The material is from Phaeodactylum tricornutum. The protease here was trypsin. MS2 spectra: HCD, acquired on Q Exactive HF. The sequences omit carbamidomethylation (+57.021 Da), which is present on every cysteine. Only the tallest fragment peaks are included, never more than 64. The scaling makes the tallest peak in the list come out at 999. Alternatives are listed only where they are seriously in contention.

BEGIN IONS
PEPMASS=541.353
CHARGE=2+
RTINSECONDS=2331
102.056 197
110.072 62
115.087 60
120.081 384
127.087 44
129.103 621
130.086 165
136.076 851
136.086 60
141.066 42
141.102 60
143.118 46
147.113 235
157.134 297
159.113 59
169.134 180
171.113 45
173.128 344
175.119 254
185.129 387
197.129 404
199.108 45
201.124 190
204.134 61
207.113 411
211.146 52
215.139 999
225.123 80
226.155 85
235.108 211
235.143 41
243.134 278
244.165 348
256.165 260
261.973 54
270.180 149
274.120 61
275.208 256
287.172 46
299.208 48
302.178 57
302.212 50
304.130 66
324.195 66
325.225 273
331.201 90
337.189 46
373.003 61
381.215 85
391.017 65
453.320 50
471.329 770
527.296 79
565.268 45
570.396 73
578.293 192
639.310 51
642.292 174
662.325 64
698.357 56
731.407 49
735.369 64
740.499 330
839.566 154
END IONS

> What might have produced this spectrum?
ELVGLVPVKK
Conf.: confident

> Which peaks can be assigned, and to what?
* 102.056 = a1
* 129.103 = y1-H2O
* 130.086 = y1-NH3
* 147.113 = y1
* 215.139 = a2
* 225.123 = b2-H2O
* 243.134 = b2
* 270.180 = internal LVG
* 275.208 = y2
* 324.195 = b3-H2O
* 325.225 = internal PVK
* 381.215 = b4-H2O
* 453.320 = y4-H2O
* 471.329 = y4
* 570.396 = y5
* 740.499 = y7
* 839.566 = y8